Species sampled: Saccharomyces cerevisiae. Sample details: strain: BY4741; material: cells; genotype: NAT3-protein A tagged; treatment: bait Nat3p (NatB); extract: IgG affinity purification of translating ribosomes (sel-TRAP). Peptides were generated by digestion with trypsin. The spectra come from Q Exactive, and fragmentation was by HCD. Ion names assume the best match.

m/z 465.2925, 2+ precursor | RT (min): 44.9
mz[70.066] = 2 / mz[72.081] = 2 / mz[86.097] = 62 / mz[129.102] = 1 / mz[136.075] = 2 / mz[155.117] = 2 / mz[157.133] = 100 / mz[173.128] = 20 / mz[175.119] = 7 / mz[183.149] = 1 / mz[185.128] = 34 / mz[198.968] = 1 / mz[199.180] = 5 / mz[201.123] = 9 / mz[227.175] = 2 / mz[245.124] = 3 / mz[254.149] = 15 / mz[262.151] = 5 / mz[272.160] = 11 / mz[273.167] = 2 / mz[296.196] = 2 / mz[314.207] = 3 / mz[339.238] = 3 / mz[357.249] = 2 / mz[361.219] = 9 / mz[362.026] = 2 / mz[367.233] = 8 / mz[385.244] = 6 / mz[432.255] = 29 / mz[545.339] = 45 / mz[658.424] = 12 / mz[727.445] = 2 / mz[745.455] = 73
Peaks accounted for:
157.133 → a2
745.455 → y7
86.097 → imm(L/I)
545.339 → y5
185.128 → b2
432.255 → y4
173.128 → int(IS-CO)
254.149 → b3-H2O
658.424 → y6
272.160 → b3
361.219 → y3
201.123 → int(IS)
367.233 → b4-H2O
175.119 → y1
385.244 → b4
262.151 → y2
199.180 → int(IL-CO)
314.207 → int(ISI)
245.124 → y2-NH3
357.249 → a4
296.196 → int(ISI-H2O)
227.175 → int(IL)
72.081 → imm(V)
727.445 → y7-H2O
Putative IDs:
  AISILAVSR (99%)
Elemental formula: C41H76N12O12
Calculated monoisotopic mass: 928.5706 Da
Mass error: -0.1 ppm
Protein match: N-terminal acetyltransferase B complex subunit MDM20 (MDM20, Q12387)
Protein positions: 153-161
Species: Saccharomyces cerevisiae
Observed mass: 928.570 Da
Termini: one end was not made by the enzyme